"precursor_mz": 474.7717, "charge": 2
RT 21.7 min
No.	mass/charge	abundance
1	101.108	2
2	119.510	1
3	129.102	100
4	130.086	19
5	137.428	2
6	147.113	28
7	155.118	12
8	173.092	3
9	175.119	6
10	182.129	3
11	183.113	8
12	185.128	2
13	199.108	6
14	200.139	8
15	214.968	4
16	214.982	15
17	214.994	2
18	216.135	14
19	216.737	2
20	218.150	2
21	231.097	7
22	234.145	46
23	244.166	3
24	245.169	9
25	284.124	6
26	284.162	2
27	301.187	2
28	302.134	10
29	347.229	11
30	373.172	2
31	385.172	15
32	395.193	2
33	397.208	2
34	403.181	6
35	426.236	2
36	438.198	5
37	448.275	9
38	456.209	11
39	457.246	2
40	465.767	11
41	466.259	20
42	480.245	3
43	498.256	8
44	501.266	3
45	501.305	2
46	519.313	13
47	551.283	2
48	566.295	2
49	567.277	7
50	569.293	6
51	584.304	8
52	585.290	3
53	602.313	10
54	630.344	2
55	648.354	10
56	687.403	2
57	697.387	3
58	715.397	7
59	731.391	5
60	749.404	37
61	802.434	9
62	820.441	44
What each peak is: a1 = 101.11 | y1-H2O = 129.10 | y1-NH3 = 130.09 | y1 = 147.11 | int. AT = 173.09 | b2-H2O = 182.13 | b2-NH3 = 183.11 | b2 = 200.14 | y2-H2O = 216.14 | y2 = 234.15 | int. EAT-H2O = 284.12 | a3 = 301.19 | int. EAT = 302.13 | y3 = 347.23 | int. AEAT = 373.17 | int. EATT = 403.18 | y4 = 448.28 | prec-H2O²⁺ = 465.77 | prec-NH3²⁺ = 466.26 | b5 = 501.27 | b6-H2O = 584.30 | b6-NH3 = 585.29 | b6 = 602.31 | a7 = 687.40 | b7-H2O = 697.39 | b7 = 715.40 | y7-H2O = 731.39 | y7 = 749.40 | b8 = 802.43 | y8 = 820.44
Rank 1: KAEATTLSK, probability 95% or KAETATLSK, probability 5%
The peaks leave doubt about the order of one residue pair.
Modifications: none
Elemental formula: C40H73N11O15
Monoisotopic mass: 947.5288 Da
Error: +0.1 ppm
Explained intensity: 72%
Neutral mass: 947.529 Da

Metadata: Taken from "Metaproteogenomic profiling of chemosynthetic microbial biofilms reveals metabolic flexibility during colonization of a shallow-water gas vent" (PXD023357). Proteins extracted in Laemmli buffer with DTT, sonication, 95 °C, then urea; SDS-PAGE in-gel tryptic digest; label-free nanoLC-MS/MS on C18 with Q Exactive HF, data-dependent top-20 HCD; X!Tandem search against metagenomes. The sample: organism: microbial mat metagenome (Epsilon- and Gammaproteobacteria); material: filamentous microbial biofilm; setting: shallow-water marine gas vent, about 3 m depth; extract: total protein, Laemmli buffer and urea, in-gel trypsin digest; method: label-free nanoLC-MS/MS, C18, Q Exactive HF, data-dependent acquisition. Protein cleavage by trypsin.